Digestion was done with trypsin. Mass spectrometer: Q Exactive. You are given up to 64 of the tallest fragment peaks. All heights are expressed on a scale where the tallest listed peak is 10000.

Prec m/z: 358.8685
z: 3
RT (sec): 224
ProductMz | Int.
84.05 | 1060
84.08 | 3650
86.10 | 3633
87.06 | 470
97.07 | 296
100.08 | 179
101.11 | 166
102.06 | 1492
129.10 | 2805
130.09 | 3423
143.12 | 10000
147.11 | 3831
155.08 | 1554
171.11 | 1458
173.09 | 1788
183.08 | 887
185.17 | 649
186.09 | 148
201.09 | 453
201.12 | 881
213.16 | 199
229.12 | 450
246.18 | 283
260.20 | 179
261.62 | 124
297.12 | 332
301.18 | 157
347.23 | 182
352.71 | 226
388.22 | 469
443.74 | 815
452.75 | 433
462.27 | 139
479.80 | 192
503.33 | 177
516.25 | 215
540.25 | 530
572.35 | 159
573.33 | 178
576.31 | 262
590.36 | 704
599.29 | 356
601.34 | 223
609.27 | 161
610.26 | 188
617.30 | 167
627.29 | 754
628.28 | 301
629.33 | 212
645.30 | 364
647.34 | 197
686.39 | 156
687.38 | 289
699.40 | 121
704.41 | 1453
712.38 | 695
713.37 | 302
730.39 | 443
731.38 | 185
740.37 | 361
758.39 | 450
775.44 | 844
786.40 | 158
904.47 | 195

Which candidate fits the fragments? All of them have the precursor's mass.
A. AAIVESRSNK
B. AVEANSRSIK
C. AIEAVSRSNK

Choice B (AVEANSRSIK). Counting the matched b and y ions gives 1 for A, 11 for B and 1 for C.

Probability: 99%
Annotation: 143.12 [a2], 147.11 [y1], 84.08 [imm(K-NH3)], 86.10 [imm(L/I)], 130.09 [y1-NH3], 129.10 [y1-H2O], 173.09 [int(EA-CO)], 102.06 [imm(E)], 171.11 [b2], 704.41 [y6], 84.05 [imm(E-H2O)], 183.08 [int(EA-H2O)], 201.12 [int(SI)], 775.44 [y7], 443.74 [y8-H2O++], 590.36 [y5], 87.06 [imm(N)], 388.22 [y7++], 201.09 [int(EA)], 229.12 [int(VE)], 452.75 [y8++], 687.38 [y6-NH3], 352.71 [y6++], 347.23 [y3], 260.20 [y2], 573.33 [y5-NH3], 503.33 [y4], 101.11 [imm(K)], 572.35 [y5-H2O], 686.39 [y6-H2O], 186.09 [int(AN)]